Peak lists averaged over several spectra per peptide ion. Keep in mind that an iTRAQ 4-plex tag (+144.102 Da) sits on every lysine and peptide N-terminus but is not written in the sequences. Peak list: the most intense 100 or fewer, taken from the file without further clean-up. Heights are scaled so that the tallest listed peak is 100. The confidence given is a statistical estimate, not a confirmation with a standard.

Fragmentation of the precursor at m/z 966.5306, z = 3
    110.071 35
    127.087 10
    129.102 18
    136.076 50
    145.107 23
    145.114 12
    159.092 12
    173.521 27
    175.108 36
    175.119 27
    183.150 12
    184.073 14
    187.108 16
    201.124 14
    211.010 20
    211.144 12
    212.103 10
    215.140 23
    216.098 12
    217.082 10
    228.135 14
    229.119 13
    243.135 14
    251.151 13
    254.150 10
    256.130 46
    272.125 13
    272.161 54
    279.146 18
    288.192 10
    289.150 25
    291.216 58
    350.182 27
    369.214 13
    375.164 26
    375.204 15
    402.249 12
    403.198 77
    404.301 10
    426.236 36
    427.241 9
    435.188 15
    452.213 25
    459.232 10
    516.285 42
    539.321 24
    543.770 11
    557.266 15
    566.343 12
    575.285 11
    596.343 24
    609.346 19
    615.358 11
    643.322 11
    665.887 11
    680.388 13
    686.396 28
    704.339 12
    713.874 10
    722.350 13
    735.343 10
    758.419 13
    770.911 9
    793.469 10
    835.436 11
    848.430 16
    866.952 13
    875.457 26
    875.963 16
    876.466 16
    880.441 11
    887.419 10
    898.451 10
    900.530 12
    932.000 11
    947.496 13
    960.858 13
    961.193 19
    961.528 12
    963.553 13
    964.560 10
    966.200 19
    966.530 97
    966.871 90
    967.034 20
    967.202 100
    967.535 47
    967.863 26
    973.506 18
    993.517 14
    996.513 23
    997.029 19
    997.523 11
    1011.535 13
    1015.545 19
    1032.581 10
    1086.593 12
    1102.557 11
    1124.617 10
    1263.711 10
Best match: DDLSFLHNIYKDIEILNFQK
Chance of being right: 0.99
Modifications: only the fixed ones
Elemental formula: C126[13C]9H209N30[15N]3O37
Intensity explained: 42%
Backbone bonds with an ion: 14 of 19
Residues the ladder does not order: D1-D2, L3-S4, I9-K11, F18-Q19
What each peak is: 110.071 Imm-H | 136.076 Imm-Y | 145.107 intact tag | 291.216 y1 | 375.164 b2 | 375.204 int(LNF) | 402.249 y2-NH3 | 543.770 b8^2 | 557.266 b4-H2O | 566.343 y3 | 575.285 b4 | 680.388 y4 | 704.339 b5-H2O | 722.350 b5 | 793.469 y5 | 835.436 b6 | 866.952 b12-NH3^2 | 875.457 b12^2 | 875.963 b12^2+i | 876.466 b12^2+2i | 932.000 b13^2 | 960.858 parent-NH3^3 | 961.193 parent-NH3^3+i | 961.528 parent-NH3^3+2i | 963.553 y13^2 | 966.530 parent^3 | 966.871 parent^3+i | 967.202 parent^3+2i | 967.535 parent^3+3i | 996.513 b14^2 | 997.029 b14^2+i | 997.523 b14^2+2i | 1263.711 y9

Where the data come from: Taxon: Plasmodium falciparum. Fragmentation was carried out by HCD.